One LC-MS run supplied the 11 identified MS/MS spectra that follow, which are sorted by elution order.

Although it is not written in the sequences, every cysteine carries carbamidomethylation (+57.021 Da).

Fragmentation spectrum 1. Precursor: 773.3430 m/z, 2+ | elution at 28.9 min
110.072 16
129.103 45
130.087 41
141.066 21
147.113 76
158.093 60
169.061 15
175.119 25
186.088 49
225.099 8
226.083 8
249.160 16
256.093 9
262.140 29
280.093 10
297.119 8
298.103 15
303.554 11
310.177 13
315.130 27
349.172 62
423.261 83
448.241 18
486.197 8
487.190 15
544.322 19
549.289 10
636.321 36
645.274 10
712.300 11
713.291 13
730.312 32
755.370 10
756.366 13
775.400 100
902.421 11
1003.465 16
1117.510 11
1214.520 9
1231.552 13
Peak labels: 147.113 y1 +K; 262.140 y2 +D; 349.172 y3 +S; 448.241 y4 +V; 549.289 y5 +T; 636.321 y6 +S; 902.421 y8 +EH; 1003.465 y9 +T; 1117.510 y10 +N; 1231.552 y11 +N; 186.088 b2 +NA; 315.130 b3 +E; 129.103 y1-H2O; 130.087 y1-NH3; 755.370 y7-H2O; 1214.520 y11-NH3; 169.061 b2-NH3; 297.119 b3-H2O; 298.103 b3-NH3; 158.093 a2; 225.099 int. HS; 110.072 immonium H
Possible identities: {"NAENNTEHSTVSDK": "very strong"}
Modifications: none
Monoisotopic mass: 1544.6703 Da
Precursor neutral mass: 1544.671 Da
Order not fixed by the main ion series: N1-A2, E7-H8

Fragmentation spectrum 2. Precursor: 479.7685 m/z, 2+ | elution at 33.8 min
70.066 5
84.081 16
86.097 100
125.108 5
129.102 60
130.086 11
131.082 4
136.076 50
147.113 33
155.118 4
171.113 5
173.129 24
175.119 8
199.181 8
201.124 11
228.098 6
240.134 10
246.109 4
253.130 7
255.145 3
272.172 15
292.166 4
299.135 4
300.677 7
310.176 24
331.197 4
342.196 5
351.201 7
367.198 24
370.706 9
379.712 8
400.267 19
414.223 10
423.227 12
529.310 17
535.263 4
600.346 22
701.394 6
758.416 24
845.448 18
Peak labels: 175.119 y1 +R; 272.172 y2 +P; 400.267 y3 +K; 529.310 y4 +E; 600.346 y5 +A; 300.677 y5 2+; 701.394 y6 +T; 351.201 y6 2+; 758.416 y7 +G; 379.712 y7 2+; 845.448 y8 +S; 423.227 y8 2+; 201.124 b2 +LS; 255.145 y2-NH3; 292.166 y5-NH3 2+; 342.196 y6-H2O 2+; 370.706 y7-H2O 2+; 414.223 y8-H2O 2+; 240.134 b3-H2O; 173.129 a2; 228.098 int. SGT-H2O; 246.109 int. SGT; 70.066 immonium P; 84.081 immonium K-NH3; 86.097 immonium L/I
Possible identities: {"LSGTAEKPR": "very strong"}
Modifications: none
Monoisotopic mass: 957.5243 Da
Precursor neutral mass: 957.522 Da
Order not fixed by the main ion series: none

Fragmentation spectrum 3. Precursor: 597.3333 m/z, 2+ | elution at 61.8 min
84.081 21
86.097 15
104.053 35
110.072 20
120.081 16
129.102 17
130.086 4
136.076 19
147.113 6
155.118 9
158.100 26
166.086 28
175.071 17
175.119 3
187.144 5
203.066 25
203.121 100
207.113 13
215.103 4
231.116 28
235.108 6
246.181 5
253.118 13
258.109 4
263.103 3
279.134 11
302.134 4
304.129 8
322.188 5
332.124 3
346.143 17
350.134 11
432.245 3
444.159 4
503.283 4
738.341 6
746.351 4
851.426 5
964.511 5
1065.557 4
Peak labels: 175.119 y1 +R; 322.188 y2 +F; 738.341 y6; 851.426 y7 +L; 964.511 y8 +L; 1065.557 y9 +T; 84.081 immonium K-NH3; 86.097 immonium L/I; 120.081 immonium F
Possible identities: {"KTLLSEAEFR": "strong"}
Modifications: none
Monoisotopic mass: 1192.6452 Da
Precursor neutral mass: 1192.652 Da
Order not fixed by the main ion series: S5-E8

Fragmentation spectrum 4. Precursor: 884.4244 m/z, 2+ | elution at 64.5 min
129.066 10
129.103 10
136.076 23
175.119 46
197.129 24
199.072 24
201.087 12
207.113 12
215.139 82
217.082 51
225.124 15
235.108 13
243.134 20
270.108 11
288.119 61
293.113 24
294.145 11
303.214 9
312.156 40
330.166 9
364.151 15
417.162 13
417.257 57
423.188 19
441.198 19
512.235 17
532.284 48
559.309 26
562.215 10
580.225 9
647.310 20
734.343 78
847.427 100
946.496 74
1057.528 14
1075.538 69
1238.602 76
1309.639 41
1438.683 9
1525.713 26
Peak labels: 175.119 y1 +R; 303.214 y2 +K; 417.257 y3 +N; 532.284 y4 +D; 647.310 y5 +D; 734.343 y6 +S; 847.427 y7 +L; 946.496 y8 +V; 1075.538 y9 +E; 1238.602 y10 +Y; 1309.639 y11 +A; 1438.683 y12 +E; 1525.713 y13 +S; 243.134 b2 +EI; 330.166 b3 +S; 1057.528 y9-H2O; 225.124 b2-H2O; 312.156 b3-H2O; 441.198 b4-H2O; 512.235 b5-H2O; 215.139 a2; 199.072 int. SE-H2O; 201.087 int. EA; 207.113 int. AY-CO; 217.082 int. SE; 235.108 int. AY; 270.108 int. SEA-H2O; 288.119 int. SEA; 293.113 int. YE; 364.151 int. EAY; 136.076 immonium Y
Possible identities: {"EISEAYEVLSDDNKR": "very strong"}
Modifications: none
Monoisotopic mass: 1766.8323 Da
Precursor neutral mass: 1766.834 Da
Order not fixed by the main ion series: E1-I2

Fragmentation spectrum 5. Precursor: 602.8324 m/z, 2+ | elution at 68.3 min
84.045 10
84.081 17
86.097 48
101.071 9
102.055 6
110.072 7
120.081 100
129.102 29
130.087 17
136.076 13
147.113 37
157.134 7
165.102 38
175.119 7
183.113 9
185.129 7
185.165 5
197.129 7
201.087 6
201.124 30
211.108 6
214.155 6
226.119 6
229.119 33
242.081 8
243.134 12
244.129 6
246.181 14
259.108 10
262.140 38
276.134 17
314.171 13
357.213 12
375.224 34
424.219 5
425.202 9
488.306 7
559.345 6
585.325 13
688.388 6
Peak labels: 147.113 y1 +K; 246.181 y2 +V; 375.224 y3 +E; 488.306 y4 +I; 559.345 y5 +A; 688.388 y6 +E; 276.134 b2 +FQ; 129.102 y1-H2O; 130.087 y1-NH3; 357.213 y3-H2O; 259.108 b2-NH3; 157.134 int. AI-CO; 185.129 int. AI; 201.087 int. EA; 201.124 int. EV-CO; 211.108 int. EV-H2O; 229.119 int. EV; 243.134 int. IE; 314.171 int. IEA; 84.045 immonium E-H2O; 84.081 immonium K-NH3; 86.097 immonium L/I; 101.071 immonium Q; 102.055 immonium E; 120.081 immonium F
Possible identities: {"FQQIEAIEVK": "very strong"}
Modifications: none
Monoisotopic mass: 1203.6499 Da
Precursor neutral mass: 1203.650 Da
Order not fixed by the main ion series: F1-Q2, Q3-I4

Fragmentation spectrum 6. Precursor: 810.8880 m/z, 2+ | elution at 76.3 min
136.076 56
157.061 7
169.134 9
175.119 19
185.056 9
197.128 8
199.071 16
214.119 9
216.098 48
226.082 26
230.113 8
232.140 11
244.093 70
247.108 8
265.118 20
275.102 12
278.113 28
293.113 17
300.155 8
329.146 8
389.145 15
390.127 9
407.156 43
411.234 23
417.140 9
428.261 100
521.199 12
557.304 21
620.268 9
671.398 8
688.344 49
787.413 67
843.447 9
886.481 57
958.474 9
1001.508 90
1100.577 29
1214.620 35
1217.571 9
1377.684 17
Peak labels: 175.119 y1 +R; 232.140 y2 +G; 428.261 y4 +PV; 557.304 y5 +E; 688.344 y6 +M; 787.413 y7 +V; 886.481 y8 +V; 1001.508 y9 +D; 1100.577 y10 +V; 1214.620 y11 +N; 1377.684 y12 +Y; 244.093 b2 +NE; 407.156 b3 +Y; 521.199 b4 +N; 620.268 b5 +V; 411.234 y4-NH3; 226.082 b2-H2O; 389.145 b3-H2O; 390.127 b3-NH3; 216.098 a2; 169.134 int. PV-CO; 197.128 int. PV; 214.119 int. NV; 265.118 int. EY-CO; 275.102 int. EY-H2O; 278.113 int. YN; 293.113 int. EY; 329.146 int. NVD; 136.076 immonium Y
Possible identities: {"NEYNVDVVMEPVGR": "very strong"}
Modifications: none
Monoisotopic mass: 1619.7614 Da
Precursor neutral mass: 1619.761 Da
Order not fixed by the main ion series: N1-E2, P11-V12

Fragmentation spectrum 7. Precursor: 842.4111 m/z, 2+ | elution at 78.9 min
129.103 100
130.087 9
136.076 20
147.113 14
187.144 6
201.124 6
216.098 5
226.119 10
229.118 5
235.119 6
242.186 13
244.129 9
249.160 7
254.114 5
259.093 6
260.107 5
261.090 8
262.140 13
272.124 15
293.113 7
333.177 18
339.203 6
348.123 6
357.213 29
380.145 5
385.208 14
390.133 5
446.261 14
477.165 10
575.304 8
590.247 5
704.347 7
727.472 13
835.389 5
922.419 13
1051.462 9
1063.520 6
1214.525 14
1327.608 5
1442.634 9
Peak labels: 147.113 y1 +K; 262.140 y2 +D; 333.177 y3 +A; 446.261 y4 +I; 575.304 y5 +E; 704.347 y6 +E; 835.389 y7 +M; 922.419 y8 +S; 1051.462 y9 +E; 1214.525 y10 +Y; 1327.608 y11 +I; 1442.634 y12 +D; 242.186 b2 +IK; 357.213 b3 +D; 129.103 y1-H2O; 130.087 y1-NH3; 244.129 y2-H2O; 339.203 b3-H2O; 201.124 int. DI-CO; 229.118 int. DI; 259.093 int. EE; 261.090 int. ME; 293.113 int. YE; 348.123 int. ESM; 380.145 int. YES; 390.133 int. MEE; 477.165 int. ESME; 136.076 immonium Y
Possible identities: {"IKDIYESMEEIADK": "very strong"}
Modifications: none
Monoisotopic mass: 1682.8073 Da
Precursor neutral mass: 1682.808 Da
Order not fixed by the main ion series: I1-K2

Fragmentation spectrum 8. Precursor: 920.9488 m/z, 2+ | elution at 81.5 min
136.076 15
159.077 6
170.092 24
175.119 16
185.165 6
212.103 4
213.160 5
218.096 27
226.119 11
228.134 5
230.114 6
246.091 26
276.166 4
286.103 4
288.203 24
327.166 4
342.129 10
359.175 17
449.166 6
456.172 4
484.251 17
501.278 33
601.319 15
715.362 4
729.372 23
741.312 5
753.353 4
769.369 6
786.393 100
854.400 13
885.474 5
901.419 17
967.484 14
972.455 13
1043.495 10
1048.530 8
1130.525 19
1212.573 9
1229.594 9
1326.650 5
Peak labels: 601.319 y5; 715.362 y6 +N; 885.474 y8 +GL; 1048.530 y9 +Y; 729.372 y13-H2O 2+; 449.166 b4-H2O; 136.076 immonium Y
Possible identities: {"YSDTVQVYGLNPEDIK": "strong"}
Modifications: none
Monoisotopic mass: 1839.8891 Da
Precursor neutral mass: 1839.883 Da
Order not fixed by the main ion series: Y1-V7, G9-L10, P12-K16

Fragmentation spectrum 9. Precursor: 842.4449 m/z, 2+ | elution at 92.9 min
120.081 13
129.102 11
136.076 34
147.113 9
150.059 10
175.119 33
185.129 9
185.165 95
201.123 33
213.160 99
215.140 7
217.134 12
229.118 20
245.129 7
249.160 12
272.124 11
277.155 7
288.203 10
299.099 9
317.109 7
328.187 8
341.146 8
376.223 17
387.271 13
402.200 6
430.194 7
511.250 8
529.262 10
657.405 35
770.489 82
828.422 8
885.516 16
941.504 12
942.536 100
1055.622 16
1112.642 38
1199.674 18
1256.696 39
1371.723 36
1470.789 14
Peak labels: 147.113 y1 +K; 828.422 y7; 941.504 y8 +L; 229.118 b2 +DI; 129.102 y1-H2O; 201.123 a2
Possible identities: {"DILSNTVLSQIESHK": "strong"}
Modifications: none
Monoisotopic mass: 1682.8839 Da
Precursor neutral mass: 1682.875 Da
Order not fixed by the main ion series: D1-I2, L3-V7, S9-H14

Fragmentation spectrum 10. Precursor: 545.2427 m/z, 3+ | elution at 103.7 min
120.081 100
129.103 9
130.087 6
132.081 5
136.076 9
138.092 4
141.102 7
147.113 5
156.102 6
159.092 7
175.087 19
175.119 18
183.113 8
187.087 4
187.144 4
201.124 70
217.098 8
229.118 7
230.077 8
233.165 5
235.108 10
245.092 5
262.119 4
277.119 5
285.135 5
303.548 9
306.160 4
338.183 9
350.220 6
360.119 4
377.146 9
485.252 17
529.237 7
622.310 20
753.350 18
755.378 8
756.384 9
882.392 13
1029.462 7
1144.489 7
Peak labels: 175.119 y1 +R; 338.183 y2 +Y; 485.252 y3 +F; 622.310 y4 +H; 753.350 y5 +M; 882.392 y6 +E; 1029.462 y7 +F; 1144.489 y8 +D; 229.118 b2 +DL; 201.124 a2; 230.077 int. ND; 262.119 int. FN; 277.119 int. FE; 285.135 int. HF; 377.146 int. FND; 120.081 immonium F; 136.076 immonium Y
Possible identities: {"DLFNDFEMHFYR": "very strong"}
Modifications: none
Monoisotopic mass: 1632.7031 Da
Precursor neutral mass: 1632.706 Da
Order not fixed by the main ion series: D1-L2, F3-N4

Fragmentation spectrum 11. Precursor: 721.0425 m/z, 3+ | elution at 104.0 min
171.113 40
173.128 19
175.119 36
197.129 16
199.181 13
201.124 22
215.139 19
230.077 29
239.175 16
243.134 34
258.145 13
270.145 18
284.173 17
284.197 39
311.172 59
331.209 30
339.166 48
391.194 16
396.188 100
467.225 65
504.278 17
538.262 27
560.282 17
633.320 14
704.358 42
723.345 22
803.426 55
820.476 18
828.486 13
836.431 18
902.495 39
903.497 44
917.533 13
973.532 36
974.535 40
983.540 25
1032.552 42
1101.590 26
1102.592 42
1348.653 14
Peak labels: 284.173 y2 +HK; 560.282 y4 +FE; 723.345 y5 +Y; 836.431 y6 +L; 1032.552 y8 +PV; 1348.653 y11 +SND; 171.113 b2 +GL; 284.197 b3 +L; 396.188 y3-NH3
Possible identities: {"GLLLSSIESNDPVLYFEHK": "strong"}
Modifications: none
Monoisotopic mass: 2160.1103 Da
Precursor neutral mass: 2160.106 Da
Order not fixed by the main ion series: G1-L2, L4-E8, S9-D11, P12-V13, F16-E17, H18-K19

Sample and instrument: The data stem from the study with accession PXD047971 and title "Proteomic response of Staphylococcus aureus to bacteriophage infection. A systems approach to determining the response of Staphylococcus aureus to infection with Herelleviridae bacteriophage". Derived from Staphylococcus aureus. The sample: strain: SA191REV (sequence type 239); material: cells; medium: LB. Enzyme used for proteolysis: trypsin. The experiment used Q Exactive HF as its mass spectrometer.